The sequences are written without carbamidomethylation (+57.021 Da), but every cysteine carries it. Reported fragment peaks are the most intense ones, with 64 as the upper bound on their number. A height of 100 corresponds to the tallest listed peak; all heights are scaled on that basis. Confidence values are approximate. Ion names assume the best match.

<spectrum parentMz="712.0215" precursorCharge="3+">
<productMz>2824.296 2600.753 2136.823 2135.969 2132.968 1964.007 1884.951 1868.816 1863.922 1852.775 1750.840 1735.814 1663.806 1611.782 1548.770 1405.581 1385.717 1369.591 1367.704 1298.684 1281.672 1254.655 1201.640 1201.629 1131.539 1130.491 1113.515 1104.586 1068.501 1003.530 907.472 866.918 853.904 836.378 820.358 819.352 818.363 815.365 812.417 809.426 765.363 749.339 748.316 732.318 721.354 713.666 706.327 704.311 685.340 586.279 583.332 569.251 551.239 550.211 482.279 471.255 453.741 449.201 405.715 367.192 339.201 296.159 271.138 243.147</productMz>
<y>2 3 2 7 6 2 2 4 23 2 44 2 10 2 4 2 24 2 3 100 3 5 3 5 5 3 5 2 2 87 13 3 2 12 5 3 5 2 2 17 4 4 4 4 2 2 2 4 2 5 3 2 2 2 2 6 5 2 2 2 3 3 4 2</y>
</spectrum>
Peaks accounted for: 482.279 y4, 583.332 y5 +T, 809.426 y7 +PE, 453.741 y8²⁺ +P, 1003.530 y9 +P, 1104.586 y10 +T, 1201.629 y11 +P, 1298.684 y12 +P, 1385.717 y13 +S, 1548.770 y14 +Y, 1663.806 y15 +D, 1750.840 y16 +S, 1863.922 y17 +L, 271.138 b3 +GNV, 471.255 b5 +LS, 586.279 b6 +D, 749.339 b7 +Y, 836.378 b8 +S, 1131.539 b11 +PPT, 1281.672 y12-NH3, 1367.704 y13-H2O, 866.918 y16-H2O²⁺, 367.192 b4-NH3, 569.251 b6-NH3, 732.318 b7-NH3, 818.363 b8-H2O, 819.352 b8-NH3, 1113.515 b11-H2O, 243.147 a3, 721.354 a7, 296.159 internal-PPT
Top hit: GNVLSDYSPPTPPPETGLHR
Reliability: firm
Chemical formula: C94H144N26O31
Theoretical neutral mass: 2133.0491 Da
Mass error: -3.0 ppm
Matched intensity: 79%
Cleavages seen: 13 of 19
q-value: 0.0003
Organism: Mus musculus
Observed mass: 2133.043 Da

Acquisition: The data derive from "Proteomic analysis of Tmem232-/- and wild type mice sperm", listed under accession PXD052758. Organism(s): Mus musculus. Experimental condition: material: sperm from caudal epididymis; time: 8 weeks old; multiplexed genotypes: Tmem232 knockout and wild type. Cleavage enzyme: trypsin. What were the spectra measured on? timsTOF Pro. Charge deconvolution was applied to those fragments whose charge was readable.